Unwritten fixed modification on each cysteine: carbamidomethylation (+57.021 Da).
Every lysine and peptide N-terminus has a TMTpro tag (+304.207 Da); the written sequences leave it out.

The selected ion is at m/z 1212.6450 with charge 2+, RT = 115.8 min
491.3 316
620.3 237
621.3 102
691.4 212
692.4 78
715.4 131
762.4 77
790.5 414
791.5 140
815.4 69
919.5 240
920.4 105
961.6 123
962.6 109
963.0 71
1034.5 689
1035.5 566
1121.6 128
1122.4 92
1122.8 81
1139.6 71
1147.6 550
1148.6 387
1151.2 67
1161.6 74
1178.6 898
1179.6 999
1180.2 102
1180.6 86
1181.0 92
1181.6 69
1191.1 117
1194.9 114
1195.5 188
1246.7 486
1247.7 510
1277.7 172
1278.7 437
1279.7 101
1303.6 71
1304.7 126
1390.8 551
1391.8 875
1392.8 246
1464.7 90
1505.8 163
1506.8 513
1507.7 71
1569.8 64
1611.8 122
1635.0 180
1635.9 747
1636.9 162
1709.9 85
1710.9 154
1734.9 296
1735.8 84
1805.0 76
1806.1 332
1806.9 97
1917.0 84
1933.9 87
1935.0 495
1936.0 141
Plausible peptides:
* ADEAVEDLVGCFVNTLVLR: 0.99
Mods: only the fixed ones
Chemical formula: C100[13C]7H175N25[15N]2O34S
Precursor error: +2.6 ppm
Share of listed intensity explained: 48%
Cleavages seen: 11 of 18
Species: Streptomyces formicae
Measured neutral mass: 2423.275 Da
Assignments: 715.4 y6; 961.6 y8; 1121.6 y9; 1178.6 y10; 1277.7 y11; 1390.8 y12; 1505.8 y13; 1635.0 y14; 1805.0 y16; 491.3 b2; 620.3 b3; 691.4 b4; 790.5 b5; 919.5 b6; 1034.5 b7; 1147.6 b8; 1246.7 b9; 1303.6 b10; 1709.9 b13; 1161.6 y10-NH3; 1917.0 y17-NH3; 762.4 a5; 621.3 b3 iso1; 692.4 b4 iso1; 791.5 b5 iso1; 920.4 b6 iso1; 1035.5 b7 iso1; 1148.6 b8 iso1

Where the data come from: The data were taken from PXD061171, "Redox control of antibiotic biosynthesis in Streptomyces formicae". The sample derives from Streptomyces formicae. Recorded for this sample: material: whole-cell biomass; medium: SFM agar; time: 5 days growth. Digestion of the proteins employed trypsin. MS2 spectra: CID, acquired on Orbitrap Eclipse. MS2 resolution: low (0.5 m/z tolerance).